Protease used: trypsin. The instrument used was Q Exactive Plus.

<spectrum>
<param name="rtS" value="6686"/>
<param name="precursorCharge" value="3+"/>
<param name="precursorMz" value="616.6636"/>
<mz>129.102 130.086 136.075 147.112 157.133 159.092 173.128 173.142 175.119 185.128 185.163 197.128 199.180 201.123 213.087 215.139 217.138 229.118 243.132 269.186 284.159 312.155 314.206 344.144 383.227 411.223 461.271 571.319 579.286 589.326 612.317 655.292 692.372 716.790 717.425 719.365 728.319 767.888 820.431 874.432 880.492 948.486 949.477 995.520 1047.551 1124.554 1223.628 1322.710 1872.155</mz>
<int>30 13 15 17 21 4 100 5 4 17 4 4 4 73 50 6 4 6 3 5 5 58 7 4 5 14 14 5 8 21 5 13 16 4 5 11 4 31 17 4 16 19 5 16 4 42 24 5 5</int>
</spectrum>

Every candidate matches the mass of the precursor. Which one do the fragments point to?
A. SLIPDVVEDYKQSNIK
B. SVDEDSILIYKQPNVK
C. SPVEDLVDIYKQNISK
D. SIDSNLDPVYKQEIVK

SLIPDVVEDYKQSNIK, listed as A. Matched b and y ions stand at 14 for A, 1 for B, 6 for C and 2 for D.

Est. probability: 99%
Peaks accounted for: a2 (173.128) | b2 (201.123) | int(PDV) (312.155) | int(PD) (213.087) | y9 (1124.554) | y13(2+) (767.888) | y1-H2O (129.102) | y10 (1223.628) | y5 (589.326) | y1 (147.112) | y7 (880.492) | y8 (995.520) | imm. Y (136.075) | int(PDVV) (411.223) | y4 (461.271) | y1-NH3 (130.086) | int(PDVVED) (655.292) | y12(2+) (719.365) | b3 (314.206) | int(VE) (229.118) | y5-H2O (571.319) | y6 (717.425) | y11 (1322.710) | y10(2+) (612.317) | int(VED) (344.144)